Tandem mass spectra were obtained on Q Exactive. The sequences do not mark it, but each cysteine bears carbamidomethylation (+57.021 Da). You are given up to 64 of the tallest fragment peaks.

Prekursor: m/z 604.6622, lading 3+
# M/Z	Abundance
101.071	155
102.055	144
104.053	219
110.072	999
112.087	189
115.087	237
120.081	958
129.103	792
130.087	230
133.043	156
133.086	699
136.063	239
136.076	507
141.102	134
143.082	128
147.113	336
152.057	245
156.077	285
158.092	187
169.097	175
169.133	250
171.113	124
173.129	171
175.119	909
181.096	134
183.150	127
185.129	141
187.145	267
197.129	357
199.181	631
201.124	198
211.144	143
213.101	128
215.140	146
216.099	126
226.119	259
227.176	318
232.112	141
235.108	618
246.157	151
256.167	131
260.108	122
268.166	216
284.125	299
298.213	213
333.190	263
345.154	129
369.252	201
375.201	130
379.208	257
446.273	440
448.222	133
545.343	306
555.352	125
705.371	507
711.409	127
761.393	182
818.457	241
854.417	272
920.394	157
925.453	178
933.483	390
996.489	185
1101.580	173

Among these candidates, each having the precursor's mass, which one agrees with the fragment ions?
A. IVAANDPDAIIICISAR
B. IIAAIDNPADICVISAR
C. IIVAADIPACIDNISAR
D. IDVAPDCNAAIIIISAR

IIAAIDNPADICVISAR (B). Matched b and y ions stand at 4 for A, 13 for B, 5 for C and 4 for D.

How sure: 0.99
Interpreted peaks: 175.119 y1 | 199.181 a2 | 705.371 y6 | 446.273 y4 | 933.483 y8 | 227.176 b2 | 545.343 y5 | 284.125 internal PAD | 333.190 y3 | 818.457 y7 | 298.213 b3 | 369.252 b4 | 112.087 imm R-NH3 | 158.092 y1-NH3 | 1101.580 y10 | 133.043 imm C(cam) | 246.157 y2 | 256.167 internal IAA | 711.409 b7